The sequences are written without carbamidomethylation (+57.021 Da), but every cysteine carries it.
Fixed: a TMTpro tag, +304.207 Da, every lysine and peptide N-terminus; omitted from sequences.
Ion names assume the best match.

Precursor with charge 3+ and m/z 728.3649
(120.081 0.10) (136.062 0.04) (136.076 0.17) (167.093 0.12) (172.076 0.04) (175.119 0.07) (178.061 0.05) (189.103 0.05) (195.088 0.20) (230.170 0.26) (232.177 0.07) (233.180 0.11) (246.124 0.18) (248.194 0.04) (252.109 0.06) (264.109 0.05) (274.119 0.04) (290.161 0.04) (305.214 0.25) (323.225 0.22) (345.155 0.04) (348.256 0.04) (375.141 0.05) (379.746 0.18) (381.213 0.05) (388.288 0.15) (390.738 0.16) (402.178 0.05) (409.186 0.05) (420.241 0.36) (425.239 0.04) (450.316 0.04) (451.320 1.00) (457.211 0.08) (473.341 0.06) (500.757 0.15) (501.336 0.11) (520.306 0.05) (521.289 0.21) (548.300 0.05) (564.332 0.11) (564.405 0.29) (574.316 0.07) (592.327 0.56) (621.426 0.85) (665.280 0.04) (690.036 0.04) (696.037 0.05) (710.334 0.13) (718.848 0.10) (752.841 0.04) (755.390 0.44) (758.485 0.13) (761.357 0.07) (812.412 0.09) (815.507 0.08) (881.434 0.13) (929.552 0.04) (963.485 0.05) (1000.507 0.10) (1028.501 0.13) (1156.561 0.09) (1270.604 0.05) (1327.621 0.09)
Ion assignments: 451.32 y1 +K, 564.41 y2 +I, 621.43 y3 +G, 758.49 y4 +H, 379.75 y4^2, 815.51 y5 +G, 929.55 y6 +N, 420.24 b1 +D, 521.29 b2 +T, 592.33 b3 +A, 755.39 b4 +Y, 812.41 b5 +G, 574.32 b3-H2O, 881.43 b6-H3PO4, 1028.50 b7-H3PO4, 1156.56 b8-H3PO4, 1270.60 b9-H3PO4, 1327.62 b10-H3PO4, 761.36 b12-H3PO4^2, 564.33 a3, 167.09 internal GH-CO, 195.09 internal GH, 252.11 internal GHG, 120.08 Imm-F, 136.08 Imm-Y, 305.21 tag ion
First choice: DTAYGS(+79.97)FQNGHGIK (very strong, 99%)
PTMs: phosphorylation on S6; Molecular formula: C81[13C]14H146N21[15N]4O31P; Calculated mass: 2182.0705 Da; Bond coverage: 11 of 13; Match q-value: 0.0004

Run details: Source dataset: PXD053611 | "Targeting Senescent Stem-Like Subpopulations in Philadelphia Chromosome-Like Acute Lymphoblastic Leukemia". Taxon: Mus musculus. Cells were lysed, digested, desalted and labelled with TMT16, then pooled. The pool was separated by high-pH HPLC into 40 fractions concatenated to 20. Phosphopeptides were enriched with TiO2 and analysed on a Q Exactive HF. The sample: run type: fraction series; material: leukemia cells from xenograft; health: CRLF2-rearranged Ph-like B-cell acute lymphoblastic leukemia; treatment: ruxolitinib in vivo; extract: TiO2 phosphopeptide enrichment; mixed channels: ruxolitinib 0, 3, 7, 28, 56 days in two xenograft models; fraction: 16. Peptides were generated by digestion with trypsin. Recorded with HCD fragmentation (instrument: Q Exactive HF).